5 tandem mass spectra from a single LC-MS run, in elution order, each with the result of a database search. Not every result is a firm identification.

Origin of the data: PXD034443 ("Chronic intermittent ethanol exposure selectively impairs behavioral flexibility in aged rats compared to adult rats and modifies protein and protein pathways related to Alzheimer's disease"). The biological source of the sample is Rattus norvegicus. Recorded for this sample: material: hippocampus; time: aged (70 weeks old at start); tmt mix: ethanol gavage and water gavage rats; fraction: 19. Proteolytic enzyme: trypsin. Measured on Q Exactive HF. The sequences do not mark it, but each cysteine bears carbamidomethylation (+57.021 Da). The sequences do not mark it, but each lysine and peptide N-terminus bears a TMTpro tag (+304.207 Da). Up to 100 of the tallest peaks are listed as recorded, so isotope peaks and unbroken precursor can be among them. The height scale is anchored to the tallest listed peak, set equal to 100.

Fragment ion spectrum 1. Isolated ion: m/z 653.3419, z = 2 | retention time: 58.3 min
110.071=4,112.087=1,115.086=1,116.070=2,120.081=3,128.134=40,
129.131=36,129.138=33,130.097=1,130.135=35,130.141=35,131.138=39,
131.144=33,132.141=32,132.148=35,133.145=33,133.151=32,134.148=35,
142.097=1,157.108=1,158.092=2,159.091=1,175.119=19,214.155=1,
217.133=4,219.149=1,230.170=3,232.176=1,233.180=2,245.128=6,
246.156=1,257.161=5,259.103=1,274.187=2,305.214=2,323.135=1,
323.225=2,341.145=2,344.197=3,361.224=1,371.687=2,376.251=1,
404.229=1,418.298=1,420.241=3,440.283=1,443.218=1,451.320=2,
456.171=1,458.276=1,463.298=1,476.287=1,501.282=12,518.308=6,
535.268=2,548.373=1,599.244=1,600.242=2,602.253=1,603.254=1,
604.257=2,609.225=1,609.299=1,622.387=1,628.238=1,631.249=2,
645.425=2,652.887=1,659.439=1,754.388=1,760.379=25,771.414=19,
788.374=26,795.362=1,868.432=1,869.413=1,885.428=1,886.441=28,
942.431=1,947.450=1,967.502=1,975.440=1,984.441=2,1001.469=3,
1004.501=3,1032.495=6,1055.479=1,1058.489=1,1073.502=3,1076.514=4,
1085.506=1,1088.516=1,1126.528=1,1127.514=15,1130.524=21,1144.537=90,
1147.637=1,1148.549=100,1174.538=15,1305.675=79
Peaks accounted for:
y1	175.119
y2	274.187
y4	518.308
y7	771.414
y8	886.441
b1	420.241
b2	535.268
b5	788.374
b6	885.428
b7	1032.495
y1-H2O	157.108
y1-NH3	158.092
y2-NH3	257.161
y3-NH3	404.229
y4-NH3	501.282
y7-NH3	754.388
y8-H2O	868.432
y8-NH3	869.413
a5	760.379
a7	1004.501
precursor	1305.675
int(VPF)	344.197
immonium R-NH3	112.087
immonium F	120.081
whole tag	305.214
tag reporter	128.134
tag reporter	129.131
tag reporter	129.138
tag reporter	130.135
tag reporter	130.141
tag reporter	131.138
tag reporter	131.144
tag reporter	132.141
tag reporter	132.148
tag reporter	133.145
tag reporter	133.151
tag reporter	134.148
Interpretation: DDN[Ammonia-loss]GVPFVR
ID confidence: more likely than not, 70%
Next best: something unlisted, less likely, 30%

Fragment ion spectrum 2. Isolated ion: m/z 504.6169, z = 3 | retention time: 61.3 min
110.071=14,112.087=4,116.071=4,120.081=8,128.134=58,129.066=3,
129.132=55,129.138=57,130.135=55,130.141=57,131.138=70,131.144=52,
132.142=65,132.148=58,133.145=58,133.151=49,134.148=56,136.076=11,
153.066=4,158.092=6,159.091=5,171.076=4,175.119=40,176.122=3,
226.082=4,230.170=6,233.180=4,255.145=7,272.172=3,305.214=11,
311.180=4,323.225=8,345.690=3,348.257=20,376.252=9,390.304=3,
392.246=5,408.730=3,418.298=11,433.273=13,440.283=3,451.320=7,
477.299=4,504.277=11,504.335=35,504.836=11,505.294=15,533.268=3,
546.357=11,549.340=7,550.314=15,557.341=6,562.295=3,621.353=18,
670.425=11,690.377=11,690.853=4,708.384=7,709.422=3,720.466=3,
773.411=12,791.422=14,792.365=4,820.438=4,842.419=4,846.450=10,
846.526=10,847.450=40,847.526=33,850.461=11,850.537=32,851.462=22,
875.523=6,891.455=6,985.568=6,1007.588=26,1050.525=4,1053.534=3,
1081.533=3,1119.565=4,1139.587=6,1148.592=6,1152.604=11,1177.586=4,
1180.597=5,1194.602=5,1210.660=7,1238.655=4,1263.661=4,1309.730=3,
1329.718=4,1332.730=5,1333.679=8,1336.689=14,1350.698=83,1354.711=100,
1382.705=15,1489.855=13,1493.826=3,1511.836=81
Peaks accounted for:
y1	175.119
y5	557.341
y6	670.425
y9	985.568
b1	376.252
b5	842.419
b8	1139.587
b9	1238.655
y1-NH3	158.092
y10-NH3	1119.565
a1	348.257
a9	1210.660
precursor	1511.836
immonium R-NH3	112.087
whole tag	305.214
tag reporter	128.134
tag reporter	129.132
tag reporter	129.138
tag reporter	130.135
tag reporter	130.141
tag reporter	131.138
tag reporter	131.144
tag reporter	132.142
tag reporter	132.148
tag reporter	133.145
tag reporter	133.151
tag reporter	134.148
y1+i	176.122
Interpretation: AEVSELPSVVR, carrying a sodium ion in place of a proton (+21.982 Da) at an undetermined site
ID confidence: about even, 40%
Next best: something unlisted, about even, 60%

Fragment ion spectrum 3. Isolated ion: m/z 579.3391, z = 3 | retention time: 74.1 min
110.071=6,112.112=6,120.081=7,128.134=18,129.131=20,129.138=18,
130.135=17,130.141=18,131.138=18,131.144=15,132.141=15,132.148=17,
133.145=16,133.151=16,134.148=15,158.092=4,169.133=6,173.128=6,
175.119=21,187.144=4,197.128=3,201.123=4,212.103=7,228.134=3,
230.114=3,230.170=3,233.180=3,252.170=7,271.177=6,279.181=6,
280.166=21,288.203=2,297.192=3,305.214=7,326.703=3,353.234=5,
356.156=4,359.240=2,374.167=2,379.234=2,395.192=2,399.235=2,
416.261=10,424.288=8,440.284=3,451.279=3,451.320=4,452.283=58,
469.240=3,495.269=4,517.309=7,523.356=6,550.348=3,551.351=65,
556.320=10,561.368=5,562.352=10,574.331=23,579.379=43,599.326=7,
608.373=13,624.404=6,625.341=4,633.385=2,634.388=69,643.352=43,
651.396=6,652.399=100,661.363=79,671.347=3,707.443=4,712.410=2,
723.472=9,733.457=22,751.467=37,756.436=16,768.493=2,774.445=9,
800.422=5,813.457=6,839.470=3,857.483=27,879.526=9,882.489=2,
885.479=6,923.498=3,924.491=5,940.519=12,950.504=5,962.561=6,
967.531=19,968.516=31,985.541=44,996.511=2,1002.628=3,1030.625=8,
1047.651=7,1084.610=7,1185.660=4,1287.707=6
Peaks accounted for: none made
Interpretation: unassigned

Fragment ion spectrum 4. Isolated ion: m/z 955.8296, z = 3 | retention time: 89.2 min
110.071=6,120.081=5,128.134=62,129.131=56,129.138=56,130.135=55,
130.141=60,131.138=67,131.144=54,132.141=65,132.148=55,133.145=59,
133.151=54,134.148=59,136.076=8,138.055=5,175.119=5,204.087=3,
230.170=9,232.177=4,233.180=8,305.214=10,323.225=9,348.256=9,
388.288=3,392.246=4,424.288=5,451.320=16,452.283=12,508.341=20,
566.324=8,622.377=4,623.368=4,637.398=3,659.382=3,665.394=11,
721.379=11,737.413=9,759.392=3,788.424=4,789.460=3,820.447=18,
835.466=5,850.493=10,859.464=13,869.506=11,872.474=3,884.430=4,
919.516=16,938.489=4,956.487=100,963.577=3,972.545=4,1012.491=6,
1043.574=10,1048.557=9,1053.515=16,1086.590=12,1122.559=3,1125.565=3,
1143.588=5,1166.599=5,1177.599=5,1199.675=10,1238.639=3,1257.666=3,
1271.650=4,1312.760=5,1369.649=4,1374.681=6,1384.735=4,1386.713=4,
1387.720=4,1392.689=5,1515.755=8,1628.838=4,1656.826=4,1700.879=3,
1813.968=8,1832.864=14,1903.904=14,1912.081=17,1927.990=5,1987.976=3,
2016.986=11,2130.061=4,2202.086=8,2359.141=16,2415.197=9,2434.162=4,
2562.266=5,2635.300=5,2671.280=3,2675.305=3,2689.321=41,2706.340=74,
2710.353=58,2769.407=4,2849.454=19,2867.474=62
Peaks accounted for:
y1	451.320
y2	508.341
y3	623.368
y4	737.413
y5	850.493
y6	963.577
y10	1386.713
y11	1515.755
y12	1628.838
y15	1927.990
b1	452.283
b2	566.324
b3	665.394
b6	938.489
b7	1053.515
b8	1166.599
a1	424.288
a3	637.398
immonium F	120.081
whole tag	305.214
tag reporter	128.134
tag reporter	129.131
tag reporter	129.138
tag reporter	130.135
tag reporter	130.141
tag reporter	131.138
tag reporter	131.144
tag reporter	132.141
tag reporter	132.148
tag reporter	133.145
tag reporter	133.151
tag reporter	134.148
y10+i	1387.720
Interpretation: FNVGTDDIAIEESNAIINDGK plus a sodium ion in place of a proton (+21.982 Da), site not determined
ID confidence: highly likely, 90%
Next best: n/a

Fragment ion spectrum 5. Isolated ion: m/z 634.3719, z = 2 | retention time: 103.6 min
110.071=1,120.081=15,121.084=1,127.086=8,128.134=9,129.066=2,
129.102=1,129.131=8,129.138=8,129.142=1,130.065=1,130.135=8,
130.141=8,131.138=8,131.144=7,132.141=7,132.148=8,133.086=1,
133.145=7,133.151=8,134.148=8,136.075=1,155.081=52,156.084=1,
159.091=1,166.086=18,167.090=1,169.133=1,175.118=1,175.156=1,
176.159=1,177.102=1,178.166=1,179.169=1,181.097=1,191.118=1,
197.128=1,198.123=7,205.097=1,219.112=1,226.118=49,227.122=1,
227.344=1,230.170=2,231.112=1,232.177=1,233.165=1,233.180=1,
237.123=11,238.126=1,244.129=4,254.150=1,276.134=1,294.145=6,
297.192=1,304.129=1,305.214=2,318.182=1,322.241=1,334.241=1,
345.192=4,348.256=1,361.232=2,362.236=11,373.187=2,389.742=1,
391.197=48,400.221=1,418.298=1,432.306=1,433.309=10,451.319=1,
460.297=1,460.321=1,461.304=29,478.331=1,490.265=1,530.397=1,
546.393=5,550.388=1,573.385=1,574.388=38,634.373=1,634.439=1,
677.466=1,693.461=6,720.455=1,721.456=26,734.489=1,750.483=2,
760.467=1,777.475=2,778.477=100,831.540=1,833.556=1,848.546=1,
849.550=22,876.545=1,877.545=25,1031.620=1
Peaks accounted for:
y1	166.086
y2	237.123
y3	294.145
y4	391.197
y5	490.265
b1	362.236
b2	461.304
b3	574.388
b4	721.456
b5	778.477
b6	877.545
b8	1031.620
y2-H2O	219.112
y3-H2O	276.134
y4-H2O	373.187
b5-H2O	760.467
a1	334.241
a2	433.309
a3	546.393
a4	693.461
a5	750.483
a6	849.550
precursor²⁺	634.373
int(PG-CO)	127.086
int(GA)	129.066
int(PG)	155.081
int(VP-CO)	169.133
int(FG-CO)	177.102
int(VP)	197.128
int(FG)	205.097
int(PGA)	226.118
int(GVP)	254.150
int(LFG)	318.182
immonium F	120.081
whole tag	305.214
tag reporter	128.134
tag reporter	129.131
tag reporter	129.138
tag reporter	129.142
tag reporter	130.135
tag reporter	130.141
tag reporter	131.138
tag reporter	131.144
tag reporter	132.141
tag reporter	132.148
tag reporter	133.145
tag reporter	133.151
tag reporter	134.148
immonium F+i	121.084
int(PG)+i	156.084
y1+i	167.090
int(PGA)+i	227.122
y2+i	238.126
Interpretation: GVLFGVPGAF
ID confidence: almost certain, 99%
Next best: n/a